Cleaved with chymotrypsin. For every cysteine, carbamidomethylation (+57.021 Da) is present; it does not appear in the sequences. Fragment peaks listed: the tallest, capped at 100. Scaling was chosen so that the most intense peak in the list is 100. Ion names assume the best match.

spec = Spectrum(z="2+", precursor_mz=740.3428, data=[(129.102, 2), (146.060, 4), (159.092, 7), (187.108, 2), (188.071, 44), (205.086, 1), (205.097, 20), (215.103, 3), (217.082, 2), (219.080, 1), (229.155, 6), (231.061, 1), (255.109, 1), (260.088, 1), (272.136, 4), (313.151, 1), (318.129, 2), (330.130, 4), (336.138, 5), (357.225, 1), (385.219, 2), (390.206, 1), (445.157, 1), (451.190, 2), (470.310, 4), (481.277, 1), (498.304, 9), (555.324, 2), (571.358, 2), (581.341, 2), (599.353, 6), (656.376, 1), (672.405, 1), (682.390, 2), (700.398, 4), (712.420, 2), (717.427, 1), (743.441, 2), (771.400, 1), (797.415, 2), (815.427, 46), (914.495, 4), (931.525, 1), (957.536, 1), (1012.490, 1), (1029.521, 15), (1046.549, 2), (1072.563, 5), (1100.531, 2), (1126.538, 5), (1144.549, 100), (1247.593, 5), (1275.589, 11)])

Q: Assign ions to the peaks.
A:
- y1, 205.097
- y2, 336.138
- b2, 272.136
- b3, 385.219
- b4, 498.304
- b5, 599.353
- b6, 700.398
- b7, 815.427
- b8, 914.495
- b9, 1029.521
- b10, 1144.549
- b11, 1275.589
- y2-H2O, 318.129
- b2-NH3, 255.109
- b4-NH3, 481.277
- b5-H2O, 581.341
- b6-H2O, 682.390
- b7-H2O, 797.415
- b9-NH3, 1012.490
- b10-H2O, 1126.538
- a3, 357.225
- a4, 470.310
- a5, 571.358
- a6, 672.405
- a11, 1247.593
- internal-DV-CO, 187.108
- internal-DV, 215.103
- internal-TD, 217.082
- internal-DD, 231.061
- internal-DVD, 330.130
- internal-DVDD, 445.157
- W immonium, 159.092

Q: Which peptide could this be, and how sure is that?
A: RDLLTTDVDDMW
Estimated confidence: near certain, 99%

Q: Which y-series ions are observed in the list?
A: y1 and y2.

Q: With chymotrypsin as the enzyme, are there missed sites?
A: The enzyme failed to cut after L3 and L4, giving a count of 2.

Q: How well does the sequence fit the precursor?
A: Compared with the calculated m/z (740.3428), the error amounts to -0.1 ppm.